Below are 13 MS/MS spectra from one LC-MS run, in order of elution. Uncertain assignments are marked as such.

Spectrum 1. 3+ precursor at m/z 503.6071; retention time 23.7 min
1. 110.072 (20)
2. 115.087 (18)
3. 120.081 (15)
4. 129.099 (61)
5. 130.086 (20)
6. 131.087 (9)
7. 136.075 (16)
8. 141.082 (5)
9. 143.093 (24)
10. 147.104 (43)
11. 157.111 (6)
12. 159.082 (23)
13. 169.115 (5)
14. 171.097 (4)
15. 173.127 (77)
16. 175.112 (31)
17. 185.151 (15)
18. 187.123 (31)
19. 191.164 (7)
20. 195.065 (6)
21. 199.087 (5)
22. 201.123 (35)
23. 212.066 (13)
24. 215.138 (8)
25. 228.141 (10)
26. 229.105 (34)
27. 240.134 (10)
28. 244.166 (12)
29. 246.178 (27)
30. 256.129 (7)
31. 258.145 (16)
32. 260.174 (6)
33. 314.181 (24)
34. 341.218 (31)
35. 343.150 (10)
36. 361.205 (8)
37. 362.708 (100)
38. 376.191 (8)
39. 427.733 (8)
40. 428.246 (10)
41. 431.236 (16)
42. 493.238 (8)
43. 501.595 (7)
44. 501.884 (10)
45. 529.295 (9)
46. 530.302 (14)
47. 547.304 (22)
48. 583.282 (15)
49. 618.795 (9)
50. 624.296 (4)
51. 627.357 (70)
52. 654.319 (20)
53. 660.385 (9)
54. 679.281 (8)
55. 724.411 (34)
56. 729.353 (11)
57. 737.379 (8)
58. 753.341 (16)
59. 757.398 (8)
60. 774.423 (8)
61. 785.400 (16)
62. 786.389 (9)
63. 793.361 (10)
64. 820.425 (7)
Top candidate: VEEKEGIPPVQQR (90%)
Mods: none | Stretches of unproven order: V1-I7, Q11-R13
Interpreted peaks: 362.71 is y6++; 627.36 is y5; 201.12 is a2; 724.41 is y6; 314.18 is y5++; 431.24 is y3; 785.40 is b7; 530.30 is y4

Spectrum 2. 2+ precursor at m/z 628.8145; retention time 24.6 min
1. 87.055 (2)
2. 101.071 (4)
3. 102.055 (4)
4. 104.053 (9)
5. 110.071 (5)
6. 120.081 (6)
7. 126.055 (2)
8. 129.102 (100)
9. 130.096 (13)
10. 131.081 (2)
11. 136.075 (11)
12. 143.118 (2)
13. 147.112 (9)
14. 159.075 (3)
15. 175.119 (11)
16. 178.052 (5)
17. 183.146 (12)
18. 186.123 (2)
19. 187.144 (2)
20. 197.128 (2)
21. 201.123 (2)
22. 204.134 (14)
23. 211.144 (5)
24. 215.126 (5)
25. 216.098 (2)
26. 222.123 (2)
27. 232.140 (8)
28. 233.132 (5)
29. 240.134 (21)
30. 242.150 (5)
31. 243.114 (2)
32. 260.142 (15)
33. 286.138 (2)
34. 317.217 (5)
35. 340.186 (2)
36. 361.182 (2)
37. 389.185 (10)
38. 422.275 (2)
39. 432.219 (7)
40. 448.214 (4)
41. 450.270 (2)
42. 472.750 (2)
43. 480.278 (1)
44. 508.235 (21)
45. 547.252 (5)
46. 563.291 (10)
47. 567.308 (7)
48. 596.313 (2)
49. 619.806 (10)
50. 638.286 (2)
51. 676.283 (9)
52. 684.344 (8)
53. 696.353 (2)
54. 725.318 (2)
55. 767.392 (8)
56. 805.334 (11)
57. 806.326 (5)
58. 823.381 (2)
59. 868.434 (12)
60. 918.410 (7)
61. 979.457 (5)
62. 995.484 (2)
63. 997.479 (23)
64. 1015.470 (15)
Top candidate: MKETAESYLGK (99%)
Mods: none | Stretches of unproven order: none
Interpreted peaks: 129.10 is y1-H2O; 997.48 is y9; 260.14 is b2; 204.13 is y2; 868.43 is y8; 136.08 is Y immonium; 389.19 is b3; 563.29 is y10++; 619.81 is precursor-H2O++; 104.05 is M immonium; 147.11 is y1; 767.39 is y7; 567.31 is y5; 317.22 is y3; 547.25 is b10-NH3++; 979.46 is y9-H2O; 102.06 is E immonium; 696.35 is y6; 186.12 is y2-H2O; 243.11 is b2-NH3; 480.28 is y4

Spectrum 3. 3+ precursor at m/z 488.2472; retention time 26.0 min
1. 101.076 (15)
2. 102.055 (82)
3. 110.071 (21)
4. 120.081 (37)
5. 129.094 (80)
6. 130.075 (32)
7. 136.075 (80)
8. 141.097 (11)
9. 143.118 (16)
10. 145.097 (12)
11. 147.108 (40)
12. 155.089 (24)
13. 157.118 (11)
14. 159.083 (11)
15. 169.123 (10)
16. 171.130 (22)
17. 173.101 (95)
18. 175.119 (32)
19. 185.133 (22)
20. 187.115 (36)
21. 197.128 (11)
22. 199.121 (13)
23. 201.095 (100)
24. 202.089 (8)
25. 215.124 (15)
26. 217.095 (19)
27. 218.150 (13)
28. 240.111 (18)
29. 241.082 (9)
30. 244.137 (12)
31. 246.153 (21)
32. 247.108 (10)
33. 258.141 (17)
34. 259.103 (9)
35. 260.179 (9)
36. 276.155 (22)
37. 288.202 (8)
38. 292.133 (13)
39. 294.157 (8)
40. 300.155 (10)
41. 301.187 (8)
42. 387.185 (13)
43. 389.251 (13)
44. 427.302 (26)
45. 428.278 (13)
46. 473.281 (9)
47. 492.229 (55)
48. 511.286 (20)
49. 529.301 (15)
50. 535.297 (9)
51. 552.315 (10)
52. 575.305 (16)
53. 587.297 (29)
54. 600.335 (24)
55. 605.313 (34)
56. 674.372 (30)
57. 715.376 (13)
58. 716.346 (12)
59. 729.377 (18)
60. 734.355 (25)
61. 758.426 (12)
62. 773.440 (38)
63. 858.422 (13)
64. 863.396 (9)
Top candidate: KLDATAEELSEEK (99%)
Mods: none | Stretches of unproven order: K1-T5, S10-E11, E12-K13
Interpreted peaks: 102.06 is E immonium; 492.23 is y4; 605.31 is y5; 587.30 is y5-H2O; 734.36 is y6; 600.34 is b6; 276.16 is y2; 511.29 is b5-H2O; 729.38 is b7; 529.30 is b5; 387.19 is y3-H2O; 858.42 is b8; 716.35 is y6-H2O; 300.16 is int(LDA); 863.40 is y7; 294.16 is y5-H2O++

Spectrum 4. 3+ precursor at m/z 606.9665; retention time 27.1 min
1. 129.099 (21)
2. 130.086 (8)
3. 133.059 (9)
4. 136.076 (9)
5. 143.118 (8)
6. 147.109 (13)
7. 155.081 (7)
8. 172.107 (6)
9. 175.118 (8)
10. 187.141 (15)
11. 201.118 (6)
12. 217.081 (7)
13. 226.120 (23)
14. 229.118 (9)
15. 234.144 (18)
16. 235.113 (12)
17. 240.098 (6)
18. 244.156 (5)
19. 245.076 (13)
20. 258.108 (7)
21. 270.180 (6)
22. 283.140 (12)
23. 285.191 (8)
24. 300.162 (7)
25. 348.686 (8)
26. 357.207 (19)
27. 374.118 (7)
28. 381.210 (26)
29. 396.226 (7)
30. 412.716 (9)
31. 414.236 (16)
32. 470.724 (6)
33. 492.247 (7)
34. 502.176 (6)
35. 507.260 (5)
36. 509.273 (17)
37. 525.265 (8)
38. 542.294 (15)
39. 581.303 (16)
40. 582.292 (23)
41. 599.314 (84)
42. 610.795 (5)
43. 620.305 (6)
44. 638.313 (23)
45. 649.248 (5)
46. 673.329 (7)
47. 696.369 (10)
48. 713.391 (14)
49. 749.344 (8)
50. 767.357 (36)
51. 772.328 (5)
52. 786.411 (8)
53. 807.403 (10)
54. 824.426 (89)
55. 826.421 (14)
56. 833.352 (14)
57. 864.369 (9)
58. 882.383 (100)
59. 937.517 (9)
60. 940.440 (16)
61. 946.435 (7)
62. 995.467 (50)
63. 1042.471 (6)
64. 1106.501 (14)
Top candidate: KGVEQGPQIDEEQFSK (99%)
Mods: none | Stretches of unproven order: K1-V3, S15-K16
Interpreted peaks: 882.38 is y7; 824.43 is b8; 599.31 is b6; 995.47 is y8; 767.36 is y6; 381.21 is y3; 226.12 is int(PQ); 638.31 is y5; 582.29 is b6-NH3; 234.14 is y2; 509.27 is y4; 414.24 is b4; 581.30 is b6-H2O; 542.29 is b5; 1106.50 is y9-NH3; 245.08 is int(DE); 283.14 is int(QGP); 807.40 is b8-NH3; 696.37 is b7; 229.12 is int(VE); 937.52 is b9; 412.72 is b8++; 864.37 is y7-H2O; 749.34 is y6-H2O; 348.69 is b7++; 285.19 is b3; 130.09 is y1-NH3; 525.27 is b5-NH3; 300.16 is b6++; 258.11 is int(EQ); 492.25 is y4-NH3; 374.12 is int(DEE); 155.08 is int(GP); 396.23 is b4-H2O; 217.08 is int(DE-CO); 502.18 is int(DEEQ); 240.10 is int(EQ-H2O); 620.31 is y5-H2O; 610.80 is y10++

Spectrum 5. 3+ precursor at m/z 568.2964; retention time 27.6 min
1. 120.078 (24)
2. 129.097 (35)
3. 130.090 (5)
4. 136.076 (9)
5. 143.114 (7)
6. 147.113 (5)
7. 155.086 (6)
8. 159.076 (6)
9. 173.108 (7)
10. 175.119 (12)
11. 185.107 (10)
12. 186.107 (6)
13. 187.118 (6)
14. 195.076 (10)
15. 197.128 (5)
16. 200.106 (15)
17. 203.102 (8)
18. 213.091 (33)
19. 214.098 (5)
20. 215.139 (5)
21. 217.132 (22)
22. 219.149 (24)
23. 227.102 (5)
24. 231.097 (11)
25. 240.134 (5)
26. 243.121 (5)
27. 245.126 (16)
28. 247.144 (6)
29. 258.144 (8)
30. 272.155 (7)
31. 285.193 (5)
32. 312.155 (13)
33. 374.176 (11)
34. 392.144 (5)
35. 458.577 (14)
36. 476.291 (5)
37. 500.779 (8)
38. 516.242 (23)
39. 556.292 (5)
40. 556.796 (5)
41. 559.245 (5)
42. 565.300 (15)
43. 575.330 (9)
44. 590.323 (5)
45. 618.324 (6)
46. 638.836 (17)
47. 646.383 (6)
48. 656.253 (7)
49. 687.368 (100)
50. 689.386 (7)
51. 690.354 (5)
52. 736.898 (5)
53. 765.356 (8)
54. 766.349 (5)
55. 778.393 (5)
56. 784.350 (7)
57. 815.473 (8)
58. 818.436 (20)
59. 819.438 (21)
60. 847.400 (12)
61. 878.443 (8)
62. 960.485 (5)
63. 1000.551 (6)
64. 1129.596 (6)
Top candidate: ETVPFEGQKPGTSGLR (99%)
Mods: none | Stretches of unproven order: E1-T2, G7-Q8, K9-P10, G11-L15
Interpreted peaks: 120.08 is F immonium; 638.84 is y12++; 565.30 is y11++; 458.58 is y13+++; 312.16 is b3-H2O; 175.12 is y1; 231.10 is b2; 500.78 is y10++; 258.14 is int(SGL); 815.47 is y8; 203.10 is a2; 1000.55 is y10; 1129.60 is y11; 556.80 is y11-H2O++ M+1; 240.13 is int(SGL-H2O); 736.90 is y14++; 590.32 is y6; 556.29 is y11-H2O++

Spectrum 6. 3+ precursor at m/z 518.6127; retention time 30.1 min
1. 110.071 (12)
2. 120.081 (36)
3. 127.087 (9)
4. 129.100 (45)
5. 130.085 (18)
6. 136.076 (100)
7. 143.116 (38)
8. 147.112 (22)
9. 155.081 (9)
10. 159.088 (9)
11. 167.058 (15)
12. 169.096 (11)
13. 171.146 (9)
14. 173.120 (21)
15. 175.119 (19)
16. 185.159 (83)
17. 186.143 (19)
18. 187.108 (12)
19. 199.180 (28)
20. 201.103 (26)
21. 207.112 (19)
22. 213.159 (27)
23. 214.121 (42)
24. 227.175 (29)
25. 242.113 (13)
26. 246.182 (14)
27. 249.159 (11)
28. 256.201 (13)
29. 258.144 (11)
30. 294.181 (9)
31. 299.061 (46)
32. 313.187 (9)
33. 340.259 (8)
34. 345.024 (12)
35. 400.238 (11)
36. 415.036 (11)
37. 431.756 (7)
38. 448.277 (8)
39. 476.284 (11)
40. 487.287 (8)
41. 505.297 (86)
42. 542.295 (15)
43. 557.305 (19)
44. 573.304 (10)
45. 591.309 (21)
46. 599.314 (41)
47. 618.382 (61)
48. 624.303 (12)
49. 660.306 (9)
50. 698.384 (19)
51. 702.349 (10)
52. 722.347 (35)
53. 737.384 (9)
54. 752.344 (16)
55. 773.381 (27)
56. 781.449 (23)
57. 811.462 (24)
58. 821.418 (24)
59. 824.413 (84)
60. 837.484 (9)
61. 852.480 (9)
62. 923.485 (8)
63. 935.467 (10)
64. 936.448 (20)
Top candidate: MKEIAEAYLGTTVK (90%); or MKEIAEAYLGSTIK (5%)
Mods: none | Stretches of unproven order: M1-A5
Interpreted peaks (first sequence): 136.08 is Y immonium; 505.30 is y5; 618.38 is y6; 773.38 is b7; 781.45 is y7; 147.11 is y1; 936.45 is b8; 130.09 is y1-NH3; 246.18 is y2; 702.35 is b6; 573.30 is b5; 852.48 is y8; 448.28 is y4; 487.29 is y5-H2O

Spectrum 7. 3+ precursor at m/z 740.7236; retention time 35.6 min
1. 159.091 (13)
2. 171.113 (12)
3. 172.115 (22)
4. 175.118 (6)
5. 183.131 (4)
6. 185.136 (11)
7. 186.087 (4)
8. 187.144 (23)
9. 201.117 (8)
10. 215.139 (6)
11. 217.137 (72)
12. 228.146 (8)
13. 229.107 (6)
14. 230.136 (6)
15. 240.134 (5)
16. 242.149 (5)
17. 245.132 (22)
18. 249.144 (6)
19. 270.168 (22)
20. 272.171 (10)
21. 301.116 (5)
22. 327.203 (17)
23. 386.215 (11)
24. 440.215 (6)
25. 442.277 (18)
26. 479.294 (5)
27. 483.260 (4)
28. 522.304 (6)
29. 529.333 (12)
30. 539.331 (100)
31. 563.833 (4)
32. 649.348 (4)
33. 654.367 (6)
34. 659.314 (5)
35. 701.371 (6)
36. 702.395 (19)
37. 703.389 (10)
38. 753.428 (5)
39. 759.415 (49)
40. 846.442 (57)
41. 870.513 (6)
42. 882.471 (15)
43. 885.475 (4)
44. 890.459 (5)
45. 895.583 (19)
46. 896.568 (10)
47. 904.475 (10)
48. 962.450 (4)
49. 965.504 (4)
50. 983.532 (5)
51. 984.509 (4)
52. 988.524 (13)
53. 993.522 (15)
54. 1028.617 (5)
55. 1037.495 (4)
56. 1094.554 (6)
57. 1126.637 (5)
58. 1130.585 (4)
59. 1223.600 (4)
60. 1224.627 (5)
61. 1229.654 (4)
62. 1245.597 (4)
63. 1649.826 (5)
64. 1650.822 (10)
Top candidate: MIPTKPMVVETFSGYPPLGR (99%)
Mods: none | Stretches of unproven order: M1-I2, P3-K5, P6-V9, P17-G19
Interpreted peaks: 539.33 is y5; 217.14 is a2; 846.44 is y8; 759.42 is y7; 270.17 is y5++; 245.13 is b2; 702.40 is y6; 442.28 is y4; 327.20 is int(PTK); 993.52 is y9; 988.52 is y18++; 171.11 is int(LG); 175.12 is y1; 1094.55 is y10; 654.37 is int(PTKPMV); 522.30 is y5-NH3; 1649.83 is y15; 1223.60 is y11

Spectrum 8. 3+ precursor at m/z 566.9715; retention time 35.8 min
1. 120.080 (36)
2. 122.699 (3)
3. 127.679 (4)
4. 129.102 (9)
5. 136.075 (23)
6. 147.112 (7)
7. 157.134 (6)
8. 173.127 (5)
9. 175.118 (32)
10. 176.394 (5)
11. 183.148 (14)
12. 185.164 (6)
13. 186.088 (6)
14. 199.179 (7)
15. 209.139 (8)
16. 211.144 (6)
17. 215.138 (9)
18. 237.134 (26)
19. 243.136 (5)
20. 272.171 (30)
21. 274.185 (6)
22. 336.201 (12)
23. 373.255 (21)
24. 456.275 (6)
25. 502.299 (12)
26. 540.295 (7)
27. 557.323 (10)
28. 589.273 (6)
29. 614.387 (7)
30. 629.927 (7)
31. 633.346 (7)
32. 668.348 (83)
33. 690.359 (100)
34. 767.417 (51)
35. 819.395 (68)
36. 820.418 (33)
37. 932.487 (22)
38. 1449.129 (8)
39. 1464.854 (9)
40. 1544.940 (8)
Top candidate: HVVFGQVLEGMEVVR (99%)
Mods: none | Stretches of unproven order: H1-V2, F4-G5
Interpreted peaks: 690.36 is y6; 668.35 is b6; 819.40 is y7; 767.42 is b7; 120.08 is F immonium; 175.12 is y1; 237.13 is b2; 932.49 is y8; 373.26 is y3; 502.30 is y4; 336.20 is b3; 209.14 is a2; 633.35 is y5; 540.30 is b5; 274.19 is y2; 186.09 is int(GQ); 243.14 is y4-NH3++

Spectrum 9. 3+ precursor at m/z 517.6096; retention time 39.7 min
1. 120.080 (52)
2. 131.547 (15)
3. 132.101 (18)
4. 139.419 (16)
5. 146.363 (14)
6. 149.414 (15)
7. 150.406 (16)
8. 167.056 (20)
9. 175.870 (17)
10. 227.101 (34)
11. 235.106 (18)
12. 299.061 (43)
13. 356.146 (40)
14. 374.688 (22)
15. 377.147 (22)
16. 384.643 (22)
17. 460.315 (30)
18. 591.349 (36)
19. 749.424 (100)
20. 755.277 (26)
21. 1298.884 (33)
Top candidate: VFSPEEISAMVLTK (60%); or none of these (40%)
Interpreted peaks: 749.42 is y7; 120.08 is F immonium; 356.15 is int(PEE); 591.35 is y5; 460.32 is y4

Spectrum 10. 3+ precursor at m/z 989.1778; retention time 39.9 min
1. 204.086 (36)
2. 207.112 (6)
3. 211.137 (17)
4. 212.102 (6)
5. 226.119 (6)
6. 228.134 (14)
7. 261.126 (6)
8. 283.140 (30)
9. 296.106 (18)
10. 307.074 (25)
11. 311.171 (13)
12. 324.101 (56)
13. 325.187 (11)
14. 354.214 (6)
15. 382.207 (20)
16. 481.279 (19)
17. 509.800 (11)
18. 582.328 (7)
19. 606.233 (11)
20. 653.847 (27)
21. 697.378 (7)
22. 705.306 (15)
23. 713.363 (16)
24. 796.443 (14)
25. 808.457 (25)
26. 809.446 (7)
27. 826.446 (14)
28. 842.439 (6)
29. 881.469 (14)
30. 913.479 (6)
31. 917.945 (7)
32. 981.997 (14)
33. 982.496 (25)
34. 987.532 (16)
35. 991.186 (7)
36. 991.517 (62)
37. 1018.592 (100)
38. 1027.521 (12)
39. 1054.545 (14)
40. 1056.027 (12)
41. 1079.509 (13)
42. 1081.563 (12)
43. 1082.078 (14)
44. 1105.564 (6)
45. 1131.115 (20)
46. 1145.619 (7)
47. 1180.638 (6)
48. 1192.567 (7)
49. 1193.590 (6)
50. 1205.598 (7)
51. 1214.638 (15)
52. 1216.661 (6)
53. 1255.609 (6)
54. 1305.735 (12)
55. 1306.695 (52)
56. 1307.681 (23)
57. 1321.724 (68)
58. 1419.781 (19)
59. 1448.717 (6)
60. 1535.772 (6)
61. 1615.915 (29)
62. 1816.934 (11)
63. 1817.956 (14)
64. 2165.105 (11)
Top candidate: YC[Carbamidomethyl]PNAVVTMISNPVNSTVPIASEVFKK (90%)
Mods: carbamidomethylation on C2 | Stretches of unproven order: Y1-C2, P3-A5, V7-N12, P13-V14, S16-V18, P19-I20, A21-K27
Interpreted peaks: 1018.59 is y9; 1321.72 is y25++; 324.10 is b2; 283.14 is int(PNA); 1615.92 is y15; 808.46 is y7; 382.21 is int(PNAV); 1131.12 is y21++; 1419.78 is y13; 481.28 is int(PNAVV); 296.11 is a2; 705.31 is b6; 311.17 is int(NPV); 1305.74 is y12; 509.80 is y9++; 606.23 is b5; 582.33 is int(PNAVVT); 1180.64 is y22++

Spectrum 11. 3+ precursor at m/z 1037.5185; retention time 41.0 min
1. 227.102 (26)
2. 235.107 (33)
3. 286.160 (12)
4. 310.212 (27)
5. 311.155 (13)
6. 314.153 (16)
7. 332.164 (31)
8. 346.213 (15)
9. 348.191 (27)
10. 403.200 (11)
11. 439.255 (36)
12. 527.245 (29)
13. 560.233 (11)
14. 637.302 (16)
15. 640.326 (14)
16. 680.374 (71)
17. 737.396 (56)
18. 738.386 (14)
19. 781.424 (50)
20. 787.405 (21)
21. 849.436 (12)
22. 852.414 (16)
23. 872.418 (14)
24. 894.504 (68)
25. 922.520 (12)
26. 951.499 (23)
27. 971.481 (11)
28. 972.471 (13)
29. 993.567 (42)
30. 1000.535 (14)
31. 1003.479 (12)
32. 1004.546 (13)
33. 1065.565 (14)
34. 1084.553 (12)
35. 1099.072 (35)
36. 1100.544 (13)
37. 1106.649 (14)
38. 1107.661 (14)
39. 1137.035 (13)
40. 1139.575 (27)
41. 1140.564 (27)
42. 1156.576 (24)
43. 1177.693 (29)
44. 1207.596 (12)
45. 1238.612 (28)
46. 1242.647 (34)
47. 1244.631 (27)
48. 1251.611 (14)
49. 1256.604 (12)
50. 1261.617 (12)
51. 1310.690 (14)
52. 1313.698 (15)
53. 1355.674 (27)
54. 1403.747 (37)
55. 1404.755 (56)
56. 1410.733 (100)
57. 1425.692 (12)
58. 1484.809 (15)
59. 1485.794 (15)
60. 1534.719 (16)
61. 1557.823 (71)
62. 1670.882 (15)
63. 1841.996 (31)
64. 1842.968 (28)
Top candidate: MSIASFYNPGSDAVIFPAPALVEKEAEEK (90%)
Mods: none | Stretches of unproven order: M1-I3, S5-F6, Y7-N8, P9-V14, P19-K29
Interpreted peaks: 1410.73 is y13; 1557.82 is y14; 1099.07 is y21++; 1242.65 is y11; 332.16 is b3; 527.25 is int(PGSDAV); 1244.63 is b24-H2O++; 637.30 is b6; 314.15 is b3-H2O; 1313.70 is y12; 1670.88 is y15; 403.20 is b4

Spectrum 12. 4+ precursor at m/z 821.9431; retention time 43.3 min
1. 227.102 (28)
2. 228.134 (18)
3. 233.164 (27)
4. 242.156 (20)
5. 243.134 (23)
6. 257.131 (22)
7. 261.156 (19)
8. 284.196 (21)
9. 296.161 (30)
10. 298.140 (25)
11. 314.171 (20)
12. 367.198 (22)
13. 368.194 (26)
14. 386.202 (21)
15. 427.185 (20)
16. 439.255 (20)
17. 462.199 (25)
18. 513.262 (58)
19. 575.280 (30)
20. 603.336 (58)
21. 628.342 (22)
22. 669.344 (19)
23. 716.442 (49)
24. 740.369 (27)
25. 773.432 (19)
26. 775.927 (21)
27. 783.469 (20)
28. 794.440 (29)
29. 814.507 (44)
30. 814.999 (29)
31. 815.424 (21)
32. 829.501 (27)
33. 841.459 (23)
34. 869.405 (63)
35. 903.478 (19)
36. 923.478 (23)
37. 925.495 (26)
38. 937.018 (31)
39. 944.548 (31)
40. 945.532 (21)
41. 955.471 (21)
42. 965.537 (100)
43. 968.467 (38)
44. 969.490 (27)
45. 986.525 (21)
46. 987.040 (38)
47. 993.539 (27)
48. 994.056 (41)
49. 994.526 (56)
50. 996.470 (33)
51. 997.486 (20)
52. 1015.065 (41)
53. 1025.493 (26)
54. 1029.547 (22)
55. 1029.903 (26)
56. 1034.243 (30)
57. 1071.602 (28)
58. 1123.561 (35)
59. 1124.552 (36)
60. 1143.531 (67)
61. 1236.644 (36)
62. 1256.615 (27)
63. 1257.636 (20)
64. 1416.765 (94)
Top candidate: ELAAQPDVDGFLVGGASLKPEFVDIINAATVK (90%)
Mods: none | Stretches of unproven order: E1-L2, A4-Q5, P6-G10, G15-K19, P20-V23, N27-K32
Interpreted peaks: 965.54 is y19++; 1416.77 is y13; 1143.53 is b11; 603.34 is y6; 513.26 is b5; 716.44 is y7; 1015.07 is y20++; 968.47 is a10; 996.47 is b10; 944.55 is y9; 937.02 is y18++; 296.16 is b3-H2O; 1071.60 is y21++; 829.50 is y8; 1256.62 is b12; 368.19 is int(AAQP); 243.13 is b2; 367.20 is b4-H2O; 314.17 is b3; 427.19 is int(PDVD)

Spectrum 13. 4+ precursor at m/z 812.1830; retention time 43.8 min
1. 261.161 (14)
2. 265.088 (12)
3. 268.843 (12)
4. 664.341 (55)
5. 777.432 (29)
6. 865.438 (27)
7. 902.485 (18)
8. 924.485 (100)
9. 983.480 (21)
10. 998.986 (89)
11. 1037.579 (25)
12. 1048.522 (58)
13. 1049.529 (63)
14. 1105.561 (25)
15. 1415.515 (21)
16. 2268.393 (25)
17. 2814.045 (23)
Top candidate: VGLTGLTVAEHFRDAEGQDVLLFIDNIFR (90%)
Mods: none | Stretches of unproven order: G2-D19, D25-R29
Interpreted peaks: 924.49 is y7; 998.99 is b19++; 1049.53 is y28+++; 1048.52 is b20++; 664.34 is y5; 777.43 is y6; 1037.58 is y8; 261.16 is int(LF)

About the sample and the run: Biological source: Musa AAB Group. Recorded for this sample: material: fruit pulp; extract: phenol extraction, ammonium acetate precipitation, tryptic digest. The protease here was trypsin. Analysis was carried out on Q Exactive.